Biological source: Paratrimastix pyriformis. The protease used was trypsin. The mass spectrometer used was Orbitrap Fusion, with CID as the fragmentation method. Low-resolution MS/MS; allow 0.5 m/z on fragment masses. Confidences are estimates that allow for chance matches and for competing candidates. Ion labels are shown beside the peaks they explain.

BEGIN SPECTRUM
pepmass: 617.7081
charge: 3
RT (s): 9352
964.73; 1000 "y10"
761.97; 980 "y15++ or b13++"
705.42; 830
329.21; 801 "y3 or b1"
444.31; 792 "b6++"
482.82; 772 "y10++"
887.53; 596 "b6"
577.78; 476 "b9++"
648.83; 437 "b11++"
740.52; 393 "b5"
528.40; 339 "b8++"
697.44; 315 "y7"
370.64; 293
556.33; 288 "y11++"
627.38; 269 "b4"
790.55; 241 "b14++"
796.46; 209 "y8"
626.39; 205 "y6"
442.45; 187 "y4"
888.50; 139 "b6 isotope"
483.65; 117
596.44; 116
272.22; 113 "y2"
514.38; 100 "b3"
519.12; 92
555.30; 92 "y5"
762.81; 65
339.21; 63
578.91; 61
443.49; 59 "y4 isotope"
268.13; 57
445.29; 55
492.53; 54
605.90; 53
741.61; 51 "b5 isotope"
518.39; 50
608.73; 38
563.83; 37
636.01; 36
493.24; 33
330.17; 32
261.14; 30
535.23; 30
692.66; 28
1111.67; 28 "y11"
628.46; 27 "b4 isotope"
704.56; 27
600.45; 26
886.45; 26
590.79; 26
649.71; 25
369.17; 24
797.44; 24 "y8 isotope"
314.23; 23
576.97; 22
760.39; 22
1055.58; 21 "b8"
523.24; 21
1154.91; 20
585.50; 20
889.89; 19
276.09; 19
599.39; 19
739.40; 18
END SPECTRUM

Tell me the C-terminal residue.
Residue: arginine (R).

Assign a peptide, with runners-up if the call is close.
[TMT6plex]-VNALLM[Oxidation]PAVAALLGPR (0.99)

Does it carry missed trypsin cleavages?
No.

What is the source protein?
glutamine--tRNA ligase (PAPYR_2615, A0ABQ8URK0), residues 139 to 154.

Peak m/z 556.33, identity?
m/z 556.33 represents y11++, namely the last 11 residues (MPAVAALLGPR), charge 2+.

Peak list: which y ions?
y2, y4, y5, y6, y7, y8, y10 and y11.